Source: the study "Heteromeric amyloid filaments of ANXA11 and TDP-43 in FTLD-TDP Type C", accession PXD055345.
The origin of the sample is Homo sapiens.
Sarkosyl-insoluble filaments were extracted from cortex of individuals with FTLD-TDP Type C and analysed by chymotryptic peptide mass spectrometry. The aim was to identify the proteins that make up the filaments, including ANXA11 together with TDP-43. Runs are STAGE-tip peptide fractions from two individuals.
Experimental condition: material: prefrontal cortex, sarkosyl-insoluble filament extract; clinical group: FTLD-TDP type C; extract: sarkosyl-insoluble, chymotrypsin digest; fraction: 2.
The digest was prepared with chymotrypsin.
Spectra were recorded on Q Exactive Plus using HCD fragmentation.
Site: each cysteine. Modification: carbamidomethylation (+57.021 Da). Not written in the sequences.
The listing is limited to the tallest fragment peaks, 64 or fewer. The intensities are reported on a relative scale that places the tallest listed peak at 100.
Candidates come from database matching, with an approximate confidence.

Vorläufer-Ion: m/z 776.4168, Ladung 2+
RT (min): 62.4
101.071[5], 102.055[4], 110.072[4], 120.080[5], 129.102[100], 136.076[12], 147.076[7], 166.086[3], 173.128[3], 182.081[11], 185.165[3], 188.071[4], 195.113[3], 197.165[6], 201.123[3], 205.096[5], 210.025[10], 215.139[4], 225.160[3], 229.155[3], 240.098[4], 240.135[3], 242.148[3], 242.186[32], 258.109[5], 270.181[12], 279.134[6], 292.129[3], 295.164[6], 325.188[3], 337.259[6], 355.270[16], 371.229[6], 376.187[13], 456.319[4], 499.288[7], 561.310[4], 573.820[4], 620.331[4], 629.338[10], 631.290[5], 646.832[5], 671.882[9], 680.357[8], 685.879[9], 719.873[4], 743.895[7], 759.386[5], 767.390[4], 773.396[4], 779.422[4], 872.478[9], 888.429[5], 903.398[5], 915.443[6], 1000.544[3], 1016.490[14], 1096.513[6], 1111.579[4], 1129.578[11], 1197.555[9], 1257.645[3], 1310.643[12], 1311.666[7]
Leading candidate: LKLTSDDVKEQIY
Posterior probability: 99%
PTMs: none
Calculated mass: 1550.8192 Da
Precursor mass error: -0.1 ppm
Bonds covered: 8 of 12
Species: Homo sapiens
Fragment annotation:
| m/z | ion |
|---|---|
| 101.07 | imm. Q |
| 102.06 | imm. E |
| 136.08 | imm. Y |
| 182.08 | y1 |
| 225.16 | b2-17 |
| 242.19 | b2 |
| 295.16 | y2 |
| 337.26 | b3-18 |
| 355.27 | b3 |
| 456.32 | b4 |
| 499.29 | int. KEQI |
| 620.33 | b11-18^2 |
| 629.34 | b11^2 |
| 680.36 | y5 |
| 685.88 | b12^2 |
| 719.87 | y12^2 |
| 773.40 | b7 |
| 779.42 | y6 |
| 872.48 | b8 |
| 1096.51 | y9 |
| 1197.56 | y10 |
| 1310.64 | y11 |